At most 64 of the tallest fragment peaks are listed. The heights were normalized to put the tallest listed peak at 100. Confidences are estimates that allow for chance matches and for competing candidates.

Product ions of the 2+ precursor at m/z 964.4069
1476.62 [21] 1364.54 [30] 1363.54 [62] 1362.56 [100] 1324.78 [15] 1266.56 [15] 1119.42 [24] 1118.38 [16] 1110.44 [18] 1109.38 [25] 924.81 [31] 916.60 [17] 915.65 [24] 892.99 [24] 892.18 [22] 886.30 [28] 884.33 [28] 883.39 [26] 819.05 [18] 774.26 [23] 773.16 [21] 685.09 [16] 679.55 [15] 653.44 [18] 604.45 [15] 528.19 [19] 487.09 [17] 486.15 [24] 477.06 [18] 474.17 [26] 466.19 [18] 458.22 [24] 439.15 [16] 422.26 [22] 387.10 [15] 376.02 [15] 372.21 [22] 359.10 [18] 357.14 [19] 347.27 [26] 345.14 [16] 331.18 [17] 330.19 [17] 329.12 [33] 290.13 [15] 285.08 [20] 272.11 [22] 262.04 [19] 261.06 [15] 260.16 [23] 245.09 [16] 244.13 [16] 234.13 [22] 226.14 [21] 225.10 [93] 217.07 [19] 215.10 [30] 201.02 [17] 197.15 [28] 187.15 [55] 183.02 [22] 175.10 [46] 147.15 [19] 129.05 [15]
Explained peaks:
175.10	y1 +R
345.14	y3 +AV
474.17	y4 +E
773.16	y7 +AVE
886.30	y8 +I
1118.38	y10 +CE
1362.56	y12 +PF
1476.62	y13 +N
915.65	p-H3PO4++
1363.54	y12 M+1
Rank 1: HS(ph)M(ox)NPFCEIAVEEAVR
Estimated probability: 0.99
Competing matches: -
Modified residues: phosphorylation on S2 and oxidation on M3 | Chemical formula: C78H123N22O29PS2 | Calculated mass: 1926.8005 Da | Bond coverage: 8 of 15 | Species: Mus musculus | Residues whose order the peaks leave open: H1-M3, P5-F6, C7-E8, A10-E12, A14-V15

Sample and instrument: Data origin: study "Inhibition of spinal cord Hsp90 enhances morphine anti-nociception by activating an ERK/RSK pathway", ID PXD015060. Sample origin: Mus musculus. Conditions of this sample: material: spinal cord lysate; extract: SDS-PAGE gel slice, in-gel trypsin digest. The experiment used Orbitrap Fusion Lumos as its mass spectrometer. Fragment m/z values are accurate only to about 0.5.